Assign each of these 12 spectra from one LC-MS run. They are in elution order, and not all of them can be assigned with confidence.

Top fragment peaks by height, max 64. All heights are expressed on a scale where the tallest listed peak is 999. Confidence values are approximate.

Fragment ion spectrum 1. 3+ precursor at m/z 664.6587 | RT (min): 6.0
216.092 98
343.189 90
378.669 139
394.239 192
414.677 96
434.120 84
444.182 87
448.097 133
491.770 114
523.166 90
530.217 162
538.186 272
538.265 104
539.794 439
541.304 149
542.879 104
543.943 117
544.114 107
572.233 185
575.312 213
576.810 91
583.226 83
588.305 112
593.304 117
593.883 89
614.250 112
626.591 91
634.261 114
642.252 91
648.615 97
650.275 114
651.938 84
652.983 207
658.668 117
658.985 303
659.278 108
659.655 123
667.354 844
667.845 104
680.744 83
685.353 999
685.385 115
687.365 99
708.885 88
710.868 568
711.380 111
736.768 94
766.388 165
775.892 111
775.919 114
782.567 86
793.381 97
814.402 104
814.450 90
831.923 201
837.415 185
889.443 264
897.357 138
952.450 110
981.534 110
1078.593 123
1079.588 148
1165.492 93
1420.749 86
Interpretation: TNNNQSPSAPPAKPPSTQR
Assignment confidence: very high, 99%
Peak identities: b2 216.092, y6 2+ 343.189, int PPAK 394.239, b4 444.182, y10 2+ 539.794, b5 572.233, y11 2+ 575.312, y5 588.305, b6-NH3 642.252, precursor-H2O 3+ 658.668, precursor-NH3 3+ 658.985, b6 659.278, y13 2+ 667.354, y6 685.353, y14 2+ 710.868, y15-NH3 2+ 766.388, y16 2+ 831.923, b9-NH3 897.357, y9 981.534, y10 1078.593, y10 iso1 1079.588, y14 1420.749

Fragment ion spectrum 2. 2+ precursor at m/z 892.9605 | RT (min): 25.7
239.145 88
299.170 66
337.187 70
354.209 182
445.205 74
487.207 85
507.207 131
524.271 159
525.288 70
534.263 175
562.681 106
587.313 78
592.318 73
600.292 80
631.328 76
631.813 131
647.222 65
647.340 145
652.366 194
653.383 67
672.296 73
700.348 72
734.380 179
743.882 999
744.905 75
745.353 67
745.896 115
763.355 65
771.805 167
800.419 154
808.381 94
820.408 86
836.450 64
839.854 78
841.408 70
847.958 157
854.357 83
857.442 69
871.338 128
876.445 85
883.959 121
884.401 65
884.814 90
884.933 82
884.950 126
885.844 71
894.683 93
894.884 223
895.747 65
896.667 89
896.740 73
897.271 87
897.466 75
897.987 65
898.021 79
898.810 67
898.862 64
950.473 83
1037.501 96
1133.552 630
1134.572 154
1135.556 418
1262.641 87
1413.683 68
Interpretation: ANLPQKPSGGTSIC(cam)GGLK
Assignment confidence: high, 90%
Peak identities: b3 299.170, int PQK 354.209, int PSGGTS 487.207, b5 524.271, y5 534.263, y13 2+ 631.328, y6 647.340, b6 652.366, y7 734.380, y15 2+ 743.882, b16 2+ 763.355, y16 2+ 800.419, b8 836.450, y17 2+ 857.442, b9-NH3 876.445, precursor-H2O 2+ 883.959, y12 1133.552

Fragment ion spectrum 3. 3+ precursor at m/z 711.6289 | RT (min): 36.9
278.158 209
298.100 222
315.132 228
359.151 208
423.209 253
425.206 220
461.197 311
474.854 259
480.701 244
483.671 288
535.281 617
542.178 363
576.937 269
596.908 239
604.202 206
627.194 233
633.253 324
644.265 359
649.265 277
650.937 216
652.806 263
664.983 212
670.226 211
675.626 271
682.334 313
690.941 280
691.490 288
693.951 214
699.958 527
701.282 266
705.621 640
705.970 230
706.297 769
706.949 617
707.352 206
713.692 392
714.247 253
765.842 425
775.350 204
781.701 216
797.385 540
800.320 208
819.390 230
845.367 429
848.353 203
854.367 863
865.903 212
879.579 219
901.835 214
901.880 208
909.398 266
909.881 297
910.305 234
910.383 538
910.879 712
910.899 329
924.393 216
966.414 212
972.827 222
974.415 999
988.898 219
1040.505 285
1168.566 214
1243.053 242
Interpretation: GEEQC(cam)QD(-h2o)HQELDFISGMK
Assignment confidence: very low, 35%
Peak identities: b3-H2O 298.100, b8 2+ 483.671, b5 604.202, precursor-NH3 3+ 705.970, b6-H2O 714.247, y7 797.385, y14 2+ 845.367, y15 2+ 909.398

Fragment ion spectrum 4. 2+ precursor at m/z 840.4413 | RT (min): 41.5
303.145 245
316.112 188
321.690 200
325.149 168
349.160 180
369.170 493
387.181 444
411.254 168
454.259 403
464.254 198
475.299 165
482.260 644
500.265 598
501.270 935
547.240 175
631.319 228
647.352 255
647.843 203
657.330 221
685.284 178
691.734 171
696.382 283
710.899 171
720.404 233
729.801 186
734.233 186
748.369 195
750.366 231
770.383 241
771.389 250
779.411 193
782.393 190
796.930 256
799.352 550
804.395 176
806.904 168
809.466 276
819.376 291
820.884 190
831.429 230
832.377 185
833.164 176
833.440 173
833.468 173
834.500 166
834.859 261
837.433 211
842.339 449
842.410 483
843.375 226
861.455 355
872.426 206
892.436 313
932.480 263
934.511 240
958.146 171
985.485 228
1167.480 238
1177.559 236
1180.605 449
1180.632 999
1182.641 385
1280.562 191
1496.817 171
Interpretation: SPTTLPVITTAHISQN
Assignment confidence: moderate, 70%
Peak identities: b4-H2O 369.170, b4 387.181, int TLPV 411.254, b5-H2O 482.260, b5 500.265, y12 2+ 647.352, b7 696.382, y7 770.383, y15 2+ 796.930, b8 809.466, precursor-H2O 2+ 831.429, y11 1180.632

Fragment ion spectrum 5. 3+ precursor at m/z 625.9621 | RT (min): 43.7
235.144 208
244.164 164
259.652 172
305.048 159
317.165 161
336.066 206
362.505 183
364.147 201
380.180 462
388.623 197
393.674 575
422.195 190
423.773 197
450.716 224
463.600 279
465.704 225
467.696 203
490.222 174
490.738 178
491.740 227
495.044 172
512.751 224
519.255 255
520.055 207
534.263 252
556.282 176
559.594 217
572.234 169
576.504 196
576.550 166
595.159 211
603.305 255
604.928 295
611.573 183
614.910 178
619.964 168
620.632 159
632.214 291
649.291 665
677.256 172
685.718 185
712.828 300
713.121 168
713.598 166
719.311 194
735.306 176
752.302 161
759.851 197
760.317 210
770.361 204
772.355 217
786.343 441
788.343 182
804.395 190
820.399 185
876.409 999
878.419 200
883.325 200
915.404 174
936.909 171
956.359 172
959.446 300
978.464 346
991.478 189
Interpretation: RETFN(deam)HLTSWLEDAR
Assignment confidence: moderate, 70%
Peak identities: int TFN(deam) 364.147, b6 2+ 393.674, y4 490.222, b8-H2O 2+ 491.740, b4 534.263, y5 603.305, precursor-H2O 3+ 619.964, b5 649.291, y6-NH3 772.355, b6 786.343, y7 876.409, y8-H2O 959.446

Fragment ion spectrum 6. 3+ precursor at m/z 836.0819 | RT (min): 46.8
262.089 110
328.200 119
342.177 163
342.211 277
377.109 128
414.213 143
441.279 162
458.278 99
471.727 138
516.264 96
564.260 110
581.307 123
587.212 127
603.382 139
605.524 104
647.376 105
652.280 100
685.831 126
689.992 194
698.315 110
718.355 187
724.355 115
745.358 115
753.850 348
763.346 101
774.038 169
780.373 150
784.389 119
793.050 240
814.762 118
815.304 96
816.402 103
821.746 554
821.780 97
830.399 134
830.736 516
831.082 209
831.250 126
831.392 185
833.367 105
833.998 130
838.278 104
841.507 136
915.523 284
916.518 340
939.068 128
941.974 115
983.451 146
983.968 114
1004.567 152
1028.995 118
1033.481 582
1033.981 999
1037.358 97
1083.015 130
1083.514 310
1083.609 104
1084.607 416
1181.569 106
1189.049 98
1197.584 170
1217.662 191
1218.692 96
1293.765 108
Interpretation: IGK(carb)VTSEELHYFVQNHFTSAR
Assignment confidence: very low, 35%
Peak identities: b3 342.211, b4 441.279, y8-H2O 2+ 471.727, y5 581.307, y6 718.355, b12 2+ 724.355, y12-NH3 2+ 745.358, y12 2+ 753.850, precursor-NH3 3+ 830.399, y17 2+ 1033.481, y17 2+ iso1 1033.981, y18 2+ 1083.015, y18 2+ iso1 1083.514

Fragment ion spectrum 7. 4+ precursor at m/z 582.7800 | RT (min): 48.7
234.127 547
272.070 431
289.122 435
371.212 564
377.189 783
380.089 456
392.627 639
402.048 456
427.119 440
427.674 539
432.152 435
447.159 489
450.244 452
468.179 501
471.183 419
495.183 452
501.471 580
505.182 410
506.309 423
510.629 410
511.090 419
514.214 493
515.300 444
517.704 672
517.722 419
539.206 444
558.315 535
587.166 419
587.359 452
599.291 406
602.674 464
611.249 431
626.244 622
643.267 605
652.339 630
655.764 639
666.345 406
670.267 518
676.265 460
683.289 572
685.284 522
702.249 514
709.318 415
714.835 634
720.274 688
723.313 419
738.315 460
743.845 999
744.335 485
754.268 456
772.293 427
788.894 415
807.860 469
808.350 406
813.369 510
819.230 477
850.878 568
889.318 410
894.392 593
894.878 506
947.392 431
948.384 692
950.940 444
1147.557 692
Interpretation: SLNLLSSEGGSHEHDINFLMK
Assignment confidence: low, 40%
Peak identities: y5 652.339, y15 2+ 850.878, y16 2+ 894.392, y17 2+ 950.940

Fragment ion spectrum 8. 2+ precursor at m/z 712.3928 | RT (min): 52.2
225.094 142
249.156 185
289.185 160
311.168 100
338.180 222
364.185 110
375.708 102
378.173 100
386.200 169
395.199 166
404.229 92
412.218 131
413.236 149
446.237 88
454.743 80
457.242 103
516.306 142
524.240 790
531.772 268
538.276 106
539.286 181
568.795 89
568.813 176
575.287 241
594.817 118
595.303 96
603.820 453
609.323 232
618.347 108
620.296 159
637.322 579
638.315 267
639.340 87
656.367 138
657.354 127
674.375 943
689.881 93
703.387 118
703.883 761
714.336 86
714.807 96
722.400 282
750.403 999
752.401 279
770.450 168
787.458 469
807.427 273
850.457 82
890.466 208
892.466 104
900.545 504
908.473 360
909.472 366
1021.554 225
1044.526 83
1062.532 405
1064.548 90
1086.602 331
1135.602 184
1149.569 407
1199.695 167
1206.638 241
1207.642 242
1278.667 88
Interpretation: none found

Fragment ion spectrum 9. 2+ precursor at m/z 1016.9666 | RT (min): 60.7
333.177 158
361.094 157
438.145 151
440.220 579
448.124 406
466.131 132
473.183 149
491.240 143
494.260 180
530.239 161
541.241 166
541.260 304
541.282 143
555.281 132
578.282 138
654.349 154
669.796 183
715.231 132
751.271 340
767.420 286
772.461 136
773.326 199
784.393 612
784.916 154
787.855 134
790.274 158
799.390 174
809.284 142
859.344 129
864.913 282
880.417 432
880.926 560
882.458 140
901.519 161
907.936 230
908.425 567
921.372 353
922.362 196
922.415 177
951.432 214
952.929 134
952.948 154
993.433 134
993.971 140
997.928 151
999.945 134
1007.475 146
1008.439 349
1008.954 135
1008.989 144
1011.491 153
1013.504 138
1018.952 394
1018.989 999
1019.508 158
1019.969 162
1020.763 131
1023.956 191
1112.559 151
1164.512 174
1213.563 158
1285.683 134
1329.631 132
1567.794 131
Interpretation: SMSC(cam)PSTGLTEDILTHIGN
Assignment confidence: high, 90%
Peak identities: a4 438.145, y4 440.220, b4-H2O 448.124, b4 466.131, y5 541.282, y6 654.349, b7 751.271, y7 767.420, y15 2+ 784.393, b8-H2O 790.274, y8 882.458, y17 2+ 907.936, b9 921.372, b17 2+ 922.415, precursor-NH3 2+ 1008.439, y9 1011.491, y10 1112.559, y15 1567.794

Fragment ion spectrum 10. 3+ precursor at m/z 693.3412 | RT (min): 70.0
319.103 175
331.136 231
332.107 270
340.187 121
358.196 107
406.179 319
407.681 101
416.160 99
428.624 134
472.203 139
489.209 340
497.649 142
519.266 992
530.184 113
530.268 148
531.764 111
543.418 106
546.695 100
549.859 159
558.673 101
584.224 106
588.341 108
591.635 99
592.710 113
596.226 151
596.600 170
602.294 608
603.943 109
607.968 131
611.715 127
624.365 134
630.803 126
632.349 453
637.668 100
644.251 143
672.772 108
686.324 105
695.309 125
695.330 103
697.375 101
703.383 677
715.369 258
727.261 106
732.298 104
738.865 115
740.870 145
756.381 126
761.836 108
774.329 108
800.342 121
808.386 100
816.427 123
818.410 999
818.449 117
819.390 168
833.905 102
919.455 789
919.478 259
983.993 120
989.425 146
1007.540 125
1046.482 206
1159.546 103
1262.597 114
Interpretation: VAC(cam)SALITDDLTDAIIC(cam)AR
Assignment confidence: very high, 99%
Peak identities: int AC(cam)S 319.103, b3 331.136, int TDD 332.107, y3 406.179, b5 489.209, y4 519.266, b6 602.294, y5 632.349, b7-H2O 697.375, y6 703.383, b7 715.369, y13 2+ 738.865, b8 816.427, y7 818.410, y8 919.455, b10 1046.482, b11 1159.546, y11 1262.597

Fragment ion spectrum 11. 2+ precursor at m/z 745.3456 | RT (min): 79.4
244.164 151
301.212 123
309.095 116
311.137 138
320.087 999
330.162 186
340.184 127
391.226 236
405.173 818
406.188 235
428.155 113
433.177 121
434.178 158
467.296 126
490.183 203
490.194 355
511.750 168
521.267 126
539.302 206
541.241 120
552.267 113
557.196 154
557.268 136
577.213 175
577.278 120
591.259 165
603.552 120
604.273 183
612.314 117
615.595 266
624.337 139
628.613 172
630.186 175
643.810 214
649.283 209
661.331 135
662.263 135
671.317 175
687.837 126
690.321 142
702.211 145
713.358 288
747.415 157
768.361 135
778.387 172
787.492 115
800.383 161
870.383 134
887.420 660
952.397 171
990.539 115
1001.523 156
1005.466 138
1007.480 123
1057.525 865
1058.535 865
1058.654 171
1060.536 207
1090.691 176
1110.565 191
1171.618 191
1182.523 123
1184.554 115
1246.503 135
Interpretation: N(deam)GM(ox)IGLSDFFFPK
Assignment confidence: very high, 99%
Peak identities: y2 244.164, b3 320.087, y3 391.226, b4 433.177, b5 490.194, y4-NH3 521.267, y12 2+ 687.837, b7 690.321, y6 800.383, y7-NH3 870.383, y7 887.420, b9 952.397, y9 1057.525, y9 iso1 1058.535

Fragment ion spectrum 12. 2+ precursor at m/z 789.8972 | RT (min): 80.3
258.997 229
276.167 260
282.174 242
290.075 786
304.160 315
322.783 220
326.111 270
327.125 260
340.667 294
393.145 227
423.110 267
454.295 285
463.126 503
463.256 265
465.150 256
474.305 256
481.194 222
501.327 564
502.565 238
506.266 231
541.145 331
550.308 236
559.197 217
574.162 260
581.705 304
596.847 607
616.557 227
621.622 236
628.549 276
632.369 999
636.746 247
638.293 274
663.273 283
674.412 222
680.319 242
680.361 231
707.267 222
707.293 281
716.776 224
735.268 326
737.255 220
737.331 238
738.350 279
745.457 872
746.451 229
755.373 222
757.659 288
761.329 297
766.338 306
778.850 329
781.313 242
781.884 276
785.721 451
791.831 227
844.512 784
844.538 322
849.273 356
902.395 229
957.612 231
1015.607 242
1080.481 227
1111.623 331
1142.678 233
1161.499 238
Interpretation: (carb)-MDMSNIVLMLIQK
Assignment confidence: low, 40%
Peak identities: b2 290.075, y4 501.327, y5 632.369, b6 735.268, y6 745.457, y7 844.538, y8 957.612

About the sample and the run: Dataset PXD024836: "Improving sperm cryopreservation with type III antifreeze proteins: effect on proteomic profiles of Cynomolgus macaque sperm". Peptides were produced with trypsin as the protease. Acquisition instrument: timsTOF Pro.